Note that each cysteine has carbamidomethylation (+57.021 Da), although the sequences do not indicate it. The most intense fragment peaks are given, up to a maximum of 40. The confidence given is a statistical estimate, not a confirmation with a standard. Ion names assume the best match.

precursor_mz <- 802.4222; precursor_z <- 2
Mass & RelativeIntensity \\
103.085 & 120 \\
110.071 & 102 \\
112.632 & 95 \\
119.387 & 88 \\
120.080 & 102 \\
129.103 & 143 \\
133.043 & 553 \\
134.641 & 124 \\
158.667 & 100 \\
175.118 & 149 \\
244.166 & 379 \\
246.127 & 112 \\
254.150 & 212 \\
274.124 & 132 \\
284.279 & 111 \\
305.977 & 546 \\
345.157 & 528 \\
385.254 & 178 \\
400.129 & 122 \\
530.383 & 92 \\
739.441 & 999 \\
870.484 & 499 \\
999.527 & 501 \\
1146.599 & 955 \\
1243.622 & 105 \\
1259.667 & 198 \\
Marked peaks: 120.08 is Imm-F, 133.04 is Imm-C(cam), 175.12 is y1, 254.15 is internal-GVP, 345.16 is b3, 385.25 is y3, 739.44 is y7, 870.48 is y8, 999.53 is y9, 1146.60 is y10, 1259.67 is y11
Top hit: ALCLFEMPTGVPLR, 99%
Mods: only the fixed ones
Theoretical neutral mass: 1602.8262 Da
Precursor error: +2.3 ppm
Protein match: Diamine oxidase [copper-containing] (AOC1, P19801)
Position in protein: 415-428
Residues the ladder does not order: A1-C3, P8-V11, P12-L13

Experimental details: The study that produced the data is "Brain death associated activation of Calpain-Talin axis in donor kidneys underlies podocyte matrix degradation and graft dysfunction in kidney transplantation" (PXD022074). The sample comes from Homo sapiens. The sample: run type: fraction series; material: kidney cortex biopsy, pooled; fraction: gel slice 08. The peptides come from proteins digested with trypsin. Tandem mass spectra were obtained on Q Exactive HF.